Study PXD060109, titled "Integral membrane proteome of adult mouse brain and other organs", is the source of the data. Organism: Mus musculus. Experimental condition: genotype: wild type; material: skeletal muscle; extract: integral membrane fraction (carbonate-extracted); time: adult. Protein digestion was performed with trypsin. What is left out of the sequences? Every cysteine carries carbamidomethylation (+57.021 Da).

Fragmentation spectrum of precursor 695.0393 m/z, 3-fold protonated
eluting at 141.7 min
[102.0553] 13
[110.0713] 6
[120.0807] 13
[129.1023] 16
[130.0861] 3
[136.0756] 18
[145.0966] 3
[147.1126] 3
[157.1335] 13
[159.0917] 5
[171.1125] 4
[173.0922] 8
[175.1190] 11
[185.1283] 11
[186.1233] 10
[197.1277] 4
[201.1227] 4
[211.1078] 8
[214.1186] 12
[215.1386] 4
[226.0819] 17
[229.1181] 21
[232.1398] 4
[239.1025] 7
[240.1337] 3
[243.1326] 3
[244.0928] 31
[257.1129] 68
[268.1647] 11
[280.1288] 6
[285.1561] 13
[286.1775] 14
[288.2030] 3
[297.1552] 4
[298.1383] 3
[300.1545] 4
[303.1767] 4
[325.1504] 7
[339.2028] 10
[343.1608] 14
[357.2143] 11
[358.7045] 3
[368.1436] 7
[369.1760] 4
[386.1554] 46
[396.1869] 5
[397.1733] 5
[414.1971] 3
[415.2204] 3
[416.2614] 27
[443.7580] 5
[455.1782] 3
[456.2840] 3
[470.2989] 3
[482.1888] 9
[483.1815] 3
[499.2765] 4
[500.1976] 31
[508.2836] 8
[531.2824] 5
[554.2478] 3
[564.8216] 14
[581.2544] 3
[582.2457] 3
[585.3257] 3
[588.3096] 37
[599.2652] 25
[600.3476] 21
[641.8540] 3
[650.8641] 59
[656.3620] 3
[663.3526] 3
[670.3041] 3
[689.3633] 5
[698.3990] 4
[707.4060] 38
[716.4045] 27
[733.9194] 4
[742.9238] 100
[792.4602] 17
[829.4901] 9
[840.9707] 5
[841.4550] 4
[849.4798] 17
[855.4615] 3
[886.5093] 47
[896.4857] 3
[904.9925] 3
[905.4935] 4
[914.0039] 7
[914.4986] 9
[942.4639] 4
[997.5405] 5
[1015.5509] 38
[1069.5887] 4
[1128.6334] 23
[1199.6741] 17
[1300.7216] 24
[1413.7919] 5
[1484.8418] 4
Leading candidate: (fo)-EVENVAITALEGLKGDLAGR (fairly confident)
Calculated mass: 2082.0957 Da
Explained intensity: 85%
Backbone bonds with an ion: 18 of 19
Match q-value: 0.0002
Residues whose order the peaks leave open: E1-V2
Peak assignments: [(742.9238, "y15++"), (257.1129, "b2"), (650.8641, "y13++"), (886.5093, "y9"), (386.1554, "b3"), (707.4060, "y14++"), (1015.5509, "y10"), (588.3096, "y6"), (244.0928, "internal EN"), (500.1976, "b4"), (716.4045, "y7"), (416.2614, "y4"), (599.2652, "b5"), (1300.7216, "y13"), (1128.6334, "y11"), (229.1181, "a2"), (792.4602, "y16++"), (1199.6741, "y12"), (226.0819, "internal EN-H2O"), (849.4798, "y17++"), (286.1775, "internal AIT"), (564.8216, "y11++"), (343.1608, "internal VEN"), (102.0553, "E immonium"), (157.1335, "internal AI-CO"), (285.1561, "internal NVA"), (214.1186, "internal NV"), (357.2143, "internal AITA"), (185.1283, "internal AI"), (268.1647, "internal AIT-H2O"), (175.1190, "y1"), (186.1233, "internal KG"), (829.4901, "y8"), (914.4986, "y18++ iso1"), (482.1888, "b4-H2O"), (173.0922, "internal TA"), (508.2836, "y10++"), (914.0039, "y18++"), (368.1436, "b3-H2O"), (325.1504, "internal VEN-H2O"), (239.1025, "b2-H2O"), (1413.7919, "y14"), (531.2824, "y5"), (840.9707, "y17-NH3++"), (997.5405, "y10-H2O"), (689.3633, "p-NH3+++"), (443.7580, "y9++"), (905.4935, "y18-NH3++"), (303.1767, "y3"), (733.9194, "y15-H2O++"), (232.1398, "y2"), (171.1125, "internal VA"), (197.1277, "internal IT-H2O"), (1484.8418, "y15"), (499.2765, "y10-H2O++"), (698.3990, "y7-H2O"), (215.1386, "internal IT"), (300.1545, "internal LEG"), (415.2204, "internal TALE"), (670.3041, "b6"), (358.7045, "y7++"), (414.1971, "internal ENVA"), (243.1326, "internal LE"), (581.2544, "b5-H2O"), (641.8540, "y13-H2O++"), (145.0966, "internal TA-CO"), (582.2457, "b5-NH3"), (904.9925, "y18-H2O++")]